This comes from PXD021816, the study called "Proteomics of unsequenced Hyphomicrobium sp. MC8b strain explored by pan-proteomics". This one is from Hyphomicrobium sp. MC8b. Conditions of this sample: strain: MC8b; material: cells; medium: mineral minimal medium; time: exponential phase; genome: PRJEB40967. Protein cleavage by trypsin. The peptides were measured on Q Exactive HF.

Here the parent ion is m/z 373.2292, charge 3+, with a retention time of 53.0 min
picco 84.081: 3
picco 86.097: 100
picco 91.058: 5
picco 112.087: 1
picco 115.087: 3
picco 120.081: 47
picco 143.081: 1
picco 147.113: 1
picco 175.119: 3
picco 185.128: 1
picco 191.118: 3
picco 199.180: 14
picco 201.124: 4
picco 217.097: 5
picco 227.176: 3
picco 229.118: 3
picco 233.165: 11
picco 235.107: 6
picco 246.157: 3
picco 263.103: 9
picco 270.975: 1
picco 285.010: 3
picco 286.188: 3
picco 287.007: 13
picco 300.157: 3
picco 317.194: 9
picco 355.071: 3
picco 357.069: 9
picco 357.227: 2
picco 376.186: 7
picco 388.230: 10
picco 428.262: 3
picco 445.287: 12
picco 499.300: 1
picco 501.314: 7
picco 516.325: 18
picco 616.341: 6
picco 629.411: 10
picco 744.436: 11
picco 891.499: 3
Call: ILFDLAAARK
Confidence in the match: very high, 99%
Competing matches: none found
Peak labels:
* 147.11 = y1 +K
* 445.29 = y4 +AAR
* 516.33 = y5 +A
* 629.41 = y6 +L
* 891.50 = y8 +FD
* 227.18 = b2 +IL
* 744.44 = b7
* 286.19 = y2-NH3
* 357.23 = y3-NH3
* 428.26 = y4-NH3
* 499.30 = y5-NH3
* 199.18 = a2
* 115.09 = AA-CO internal
* 143.08 = AA internal
* 185.13 = LA internal
* 201.12 = DL-CO internal
* 229.12 = DL internal
* 235.11 = FD-CO internal
* 263.10 = FD internal
* 300.16 = DLA internal
* 376.19 = LFD internal
* 84.08 = K-NH3 immonium
* 86.10 = L/I immonium
* 112.09 = R-NH3 immonium
* 120.08 = F immonium